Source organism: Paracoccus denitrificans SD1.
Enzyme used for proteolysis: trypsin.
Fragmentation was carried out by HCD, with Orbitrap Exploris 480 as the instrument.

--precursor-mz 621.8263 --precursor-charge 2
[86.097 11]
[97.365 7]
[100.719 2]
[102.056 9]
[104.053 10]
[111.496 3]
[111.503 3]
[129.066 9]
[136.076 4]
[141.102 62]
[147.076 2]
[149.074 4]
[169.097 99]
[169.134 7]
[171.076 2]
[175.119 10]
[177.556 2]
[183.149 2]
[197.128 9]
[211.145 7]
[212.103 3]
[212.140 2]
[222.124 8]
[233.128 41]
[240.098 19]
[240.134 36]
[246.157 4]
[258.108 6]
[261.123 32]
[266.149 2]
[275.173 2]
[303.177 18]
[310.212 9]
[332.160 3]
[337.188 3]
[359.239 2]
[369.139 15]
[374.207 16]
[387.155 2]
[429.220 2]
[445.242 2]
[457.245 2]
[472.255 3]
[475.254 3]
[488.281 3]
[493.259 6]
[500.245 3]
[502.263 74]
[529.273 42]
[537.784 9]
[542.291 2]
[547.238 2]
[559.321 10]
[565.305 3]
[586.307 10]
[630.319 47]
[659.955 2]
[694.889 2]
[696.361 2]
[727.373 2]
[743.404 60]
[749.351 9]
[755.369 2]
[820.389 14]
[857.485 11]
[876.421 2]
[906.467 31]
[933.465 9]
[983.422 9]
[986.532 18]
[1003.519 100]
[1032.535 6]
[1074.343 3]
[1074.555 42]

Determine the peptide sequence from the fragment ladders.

Precursor m/z 621.8263 at 2+ works out to 1241.638 Da neutral mass.

y series read C-terminus first; origin at water plus a proton (19.018):
y1 175.119: +156.101 = R
y2 303.177: +128.058 = Q
y4 529.273: +226.096 = a gap, perhaps E + P
y5 630.319: +101.046 = T
y6 743.404: +113.085 = L/I
y7 906.467: +163.063 = Y
y8 1003.519: +97.052 = P
y9 1074.555: +71.036 = A
Gap between the last y ion and the whole peptide (MH+): 168.09 = a gap, perhaps A + P

Stepping through the b ions from the N-terminus, beginning from a proton (1.007):
b2 169.097: +168.090 = a gap, perhaps A + P
b3 240.134: +71.037 = A
b4 337.188: +97.054 = P
b5 500.245: +163.057 = Y

Result: <gap 168.090>APYLT<gap 226.096>QR, incomplete where a mass is shown. Each L may be isoleucine.

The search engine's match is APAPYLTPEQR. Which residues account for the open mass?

168.090 Da is AP, whose residues add up to 168.090.
226.096 Da is PE, whose residues add up to 226.095.
Peptide mass: 1241.640 Da (calculated).

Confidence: 99%
Fragment assignments:
175.119 → y(1)
303.177 → y(2)
529.273 → y(4)
630.319 → y(5)
743.404 → y(6)
906.467 → y(7)
1003.519 → y(8)
502.263 → y(8)^2
1074.555 → y(9)
537.784 → y(9)^2
586.307 → y(10)^2
169.097 → b(2)
240.134 → b(3)
337.188 → b(4)
500.245 → b(5)
493.259 → y(8)-H2O^2
222.124 → b(3)-H2O
141.102 → a(2)
212.140 → a(3)
472.255 → a(5)
233.128 → int PY-CO
261.123 → int PY
266.149 → int PAP
332.160 → int APY
374.207 → int PYL
445.242 → int APYL
475.254 → int PYLT
86.097 → L/I immonium
102.056 → E immonium
136.076 → Y immonium
Further peaks fit a co-eluting peptide: EQEINAAEIAR [z=2] - y(2) 246.157, b(2) 258.108, y(3) 359.239, y(4) 488.281, y(5) 559.321, y(8) 857.485